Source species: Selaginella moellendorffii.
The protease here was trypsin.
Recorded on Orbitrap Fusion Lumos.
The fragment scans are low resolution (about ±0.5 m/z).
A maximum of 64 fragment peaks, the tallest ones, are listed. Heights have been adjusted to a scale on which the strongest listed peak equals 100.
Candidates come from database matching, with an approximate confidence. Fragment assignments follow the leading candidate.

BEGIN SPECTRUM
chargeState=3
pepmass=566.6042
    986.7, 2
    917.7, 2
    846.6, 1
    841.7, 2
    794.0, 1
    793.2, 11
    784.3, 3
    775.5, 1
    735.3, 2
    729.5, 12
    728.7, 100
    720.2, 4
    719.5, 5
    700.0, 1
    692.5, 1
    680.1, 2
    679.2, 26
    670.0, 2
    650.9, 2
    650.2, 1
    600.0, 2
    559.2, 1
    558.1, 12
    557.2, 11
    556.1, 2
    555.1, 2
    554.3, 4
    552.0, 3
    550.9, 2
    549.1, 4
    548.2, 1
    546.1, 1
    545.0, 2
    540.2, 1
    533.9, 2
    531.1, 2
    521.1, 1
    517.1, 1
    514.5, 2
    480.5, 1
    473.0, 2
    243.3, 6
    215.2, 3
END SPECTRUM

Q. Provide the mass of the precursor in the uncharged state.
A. Neutral mass = 3 × (m/z − 1.00728) = 1696.791 Da.

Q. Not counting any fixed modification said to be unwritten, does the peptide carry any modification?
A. No, nothing to report.

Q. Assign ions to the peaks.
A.
- y14^2, 679.2
- y15^2, 728.7
- y16^2, 793.2
- b2, 243.3

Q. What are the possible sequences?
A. IEVGTSAASSDDHPSPK
Match probability: 99%

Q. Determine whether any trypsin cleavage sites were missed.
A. Missed sites: 0.

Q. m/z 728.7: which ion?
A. Ion: y15^2. m/z: 728.7. Corresponds to the last 15 residues (VGTSAASSDDHPSPK), charge 2+.

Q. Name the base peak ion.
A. The peak at m/z 728.7 is y15^2: the last 15 residues (VGTSAASSDDHPSPK), charge 2+.